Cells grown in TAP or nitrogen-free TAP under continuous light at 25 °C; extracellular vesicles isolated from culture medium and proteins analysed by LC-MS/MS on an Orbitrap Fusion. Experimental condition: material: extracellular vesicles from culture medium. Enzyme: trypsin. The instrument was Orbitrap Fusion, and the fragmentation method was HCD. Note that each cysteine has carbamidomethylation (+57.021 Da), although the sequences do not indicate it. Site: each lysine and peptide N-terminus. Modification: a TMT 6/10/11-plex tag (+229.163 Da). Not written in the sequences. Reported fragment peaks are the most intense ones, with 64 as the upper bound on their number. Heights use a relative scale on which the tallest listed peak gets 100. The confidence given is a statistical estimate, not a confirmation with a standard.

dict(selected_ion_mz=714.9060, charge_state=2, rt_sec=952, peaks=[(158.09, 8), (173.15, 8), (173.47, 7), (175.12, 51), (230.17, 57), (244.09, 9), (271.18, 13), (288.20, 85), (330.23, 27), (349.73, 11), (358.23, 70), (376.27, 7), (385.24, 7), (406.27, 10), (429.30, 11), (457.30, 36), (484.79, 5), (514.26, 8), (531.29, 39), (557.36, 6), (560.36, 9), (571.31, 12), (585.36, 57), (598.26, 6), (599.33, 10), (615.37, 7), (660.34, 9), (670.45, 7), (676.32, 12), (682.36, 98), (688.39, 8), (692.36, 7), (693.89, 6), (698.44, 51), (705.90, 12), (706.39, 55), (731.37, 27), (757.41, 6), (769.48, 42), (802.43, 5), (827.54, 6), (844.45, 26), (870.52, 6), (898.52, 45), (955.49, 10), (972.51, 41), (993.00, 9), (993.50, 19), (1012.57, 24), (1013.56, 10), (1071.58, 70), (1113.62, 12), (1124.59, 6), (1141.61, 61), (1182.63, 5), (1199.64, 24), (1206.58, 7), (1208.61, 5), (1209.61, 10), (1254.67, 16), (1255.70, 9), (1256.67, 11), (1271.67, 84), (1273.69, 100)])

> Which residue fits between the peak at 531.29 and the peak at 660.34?
Delta = 129.05; match: glutamate (E) (residue mass 129.04).

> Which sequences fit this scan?
QVQLAENEIR (confidence 99%)

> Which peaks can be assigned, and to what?
158.09 -> y1-NH3, 175.12 -> y1, 230.17 -> tag ion, 244.09 -> int EN, 271.18 -> y2-NH3, 288.20 -> y2, 330.23 -> a1, 358.23 -> b1, 429.30 -> a2, 457.30 -> b2, 514.26 -> y4-NH3, 531.29 -> y4, 557.36 -> a3, 585.36 -> b3, 660.34 -> y5, 670.45 -> a4, 698.44 -> b4, 705.90 -> p-H2O++, 706.39 -> p-NH3++, 731.37 -> y6, 769.48 -> b5, 844.45 -> y7, 870.52 -> a6, 898.52 -> b6, 955.49 -> y8-NH3, 972.51 -> y8, 1012.57 -> b7, 1071.58 -> y9, 1141.61 -> b8

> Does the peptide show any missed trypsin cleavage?
There are none.